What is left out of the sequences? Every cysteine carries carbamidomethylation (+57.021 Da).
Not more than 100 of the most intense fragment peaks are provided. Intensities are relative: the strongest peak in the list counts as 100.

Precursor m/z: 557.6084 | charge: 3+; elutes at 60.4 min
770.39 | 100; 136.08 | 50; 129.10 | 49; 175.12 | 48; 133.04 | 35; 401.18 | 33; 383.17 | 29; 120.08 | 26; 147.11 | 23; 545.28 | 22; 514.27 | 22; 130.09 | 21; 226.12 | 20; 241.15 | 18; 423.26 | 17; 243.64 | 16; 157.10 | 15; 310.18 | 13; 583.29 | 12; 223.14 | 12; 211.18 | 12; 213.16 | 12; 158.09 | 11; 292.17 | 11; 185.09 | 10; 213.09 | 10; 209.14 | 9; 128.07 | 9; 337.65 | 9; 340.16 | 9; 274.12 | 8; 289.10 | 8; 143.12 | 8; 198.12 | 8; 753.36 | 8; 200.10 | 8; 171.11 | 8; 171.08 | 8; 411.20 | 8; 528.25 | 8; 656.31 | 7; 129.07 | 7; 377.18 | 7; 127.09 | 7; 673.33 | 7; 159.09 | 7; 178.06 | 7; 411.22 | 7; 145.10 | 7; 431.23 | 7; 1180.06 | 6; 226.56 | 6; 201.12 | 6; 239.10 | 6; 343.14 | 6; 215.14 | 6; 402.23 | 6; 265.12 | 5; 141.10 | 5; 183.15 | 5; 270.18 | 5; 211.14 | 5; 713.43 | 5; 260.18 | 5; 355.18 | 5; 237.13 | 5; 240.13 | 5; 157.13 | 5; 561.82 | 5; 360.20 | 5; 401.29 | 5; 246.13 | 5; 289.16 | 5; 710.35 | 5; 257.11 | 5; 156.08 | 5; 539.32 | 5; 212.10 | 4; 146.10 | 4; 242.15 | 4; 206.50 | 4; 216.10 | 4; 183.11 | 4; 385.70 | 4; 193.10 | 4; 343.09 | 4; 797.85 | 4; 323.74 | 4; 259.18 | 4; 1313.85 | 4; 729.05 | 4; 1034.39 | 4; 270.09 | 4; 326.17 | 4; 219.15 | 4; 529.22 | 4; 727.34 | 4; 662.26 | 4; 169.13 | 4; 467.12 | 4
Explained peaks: 175.12 is y1; 289.16 is y2; 360.20 is y3; 431.23 is y4; 545.28 is y5; 770.39 is y7; 385.70 is y7 2+; 241.15 is b2; 401.18 is b3; 514.27 is b4; 158.09 is y1-NH3; 528.25 is y5-NH3; 656.31 is y6-NH3; 753.36 is y7-NH3; 377.18 is y7-NH3 2+; 223.14 is b2-H2O; 383.17 is b3-H2O; 213.16 is a2; 340.16 is internal PQN; 411.20 is internal PQNA; 133.04 is immonium C(cam)
Peptide: (+26.02)-ITCLCQVPQNAANR (confidence 90%)
PTMs: an acetaldehyde adduct on the N-terminus
Precursor error: +0.3 ppm
Matched intensity: 38%
Bonds covered: 9 of 13
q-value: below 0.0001
Protein: Alanine--tRNA ligase, cytoplasmic (AARS1, P49588)
Position in protein: 899-912
Observed mass: 1669.803 Da
Residues whose order the peaks leave open: I1-T2, C5-V7, P8-Q9

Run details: Species: Homo sapiens. The study characterises S656, a molecular glue degrader that drives CRL4-dependent degradation of cyclin K, found in a phenotypic screen of primary acute myeloid leukemia specimens. Whole-proteome mass spectrometry compared OCI-AML5 cells treated for 5 hours with 8 µM S656 or DMSO vehicle in biological triplicate. Experimental condition: strain: OCI-AML5; material: cells. The proteins underwent trypsin digestion. Instrument and fragmentation method: Q Exactive HF, HCD.